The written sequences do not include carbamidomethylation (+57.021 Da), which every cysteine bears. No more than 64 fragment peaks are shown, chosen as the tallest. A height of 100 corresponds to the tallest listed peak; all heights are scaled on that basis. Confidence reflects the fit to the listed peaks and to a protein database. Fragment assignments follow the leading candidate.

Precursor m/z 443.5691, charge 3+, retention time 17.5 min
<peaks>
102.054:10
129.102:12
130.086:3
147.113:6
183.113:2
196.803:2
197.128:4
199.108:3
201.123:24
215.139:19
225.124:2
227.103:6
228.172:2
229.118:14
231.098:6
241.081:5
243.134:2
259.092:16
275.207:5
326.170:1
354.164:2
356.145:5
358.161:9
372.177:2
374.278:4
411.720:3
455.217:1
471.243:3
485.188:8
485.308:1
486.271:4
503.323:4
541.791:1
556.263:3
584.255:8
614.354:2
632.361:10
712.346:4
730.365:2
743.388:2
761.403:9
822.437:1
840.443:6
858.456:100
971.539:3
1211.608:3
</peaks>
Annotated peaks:
147.113 y1 +K
275.207 y2 +K
374.278 y3 +V
503.323 y4 +E
632.361 y5 +E
761.403 y6 +E
858.456 y7 +P
971.539 y8 +L
486.271 y8++
229.118 b2 +VE
358.161 b3 +E
471.243 b4 +L
129.102 y1-H2O
130.086 y1-NH3
485.308 y4-H2O
614.354 y5-H2O
743.388 y6-H2O
840.443 y7-H2O
541.791 y9-H2O++
1211.608 y10-H2O
201.123 a2
199.108 int(PE-CO)
215.139 int(EL-CO)
225.124 int(EL-H2O)
227.103 int(PE)
228.172 int(VK)
231.098 int(EE-CO)
241.081 int(EE-H2O)
243.134 int(EL)
259.092 int(EE)
354.164 int(EEL-H2O)
356.145 int(PEE)
372.177 int(EEL)
485.188 int(PEEE)
584.255 int(PEEEV)
712.346 int(PEEEVK)
102.054 immonium E
Putative peptide: VEELPEEEVKK
Chance of being right: 99%
Modifications: none | Molecular formula: C58H97N13O22 | Theoretical neutral mass: 1327.6871 Da | Mass error: -1.2 ppm | Source protein: Nascent polypeptide-associated complex subunit alpha (SMACR_01320, A0A8S8ZSP6) | Location: 6-16 | Taxon: Sordaria macrospora | Observed mass: 1327.685 Da | Stretches of unproven order: V1-E2

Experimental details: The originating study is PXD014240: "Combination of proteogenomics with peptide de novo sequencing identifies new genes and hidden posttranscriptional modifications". The biological source of the sample is Sordaria macrospora. Sample details: strain: R19027 (wild type); genotype: wild type; genome: PRJNA391581; material: mycelium; time: 7 days; medium: BMM liquid medium; method: trypsin digestion, pH 8. The digesting enzyme was trypsin.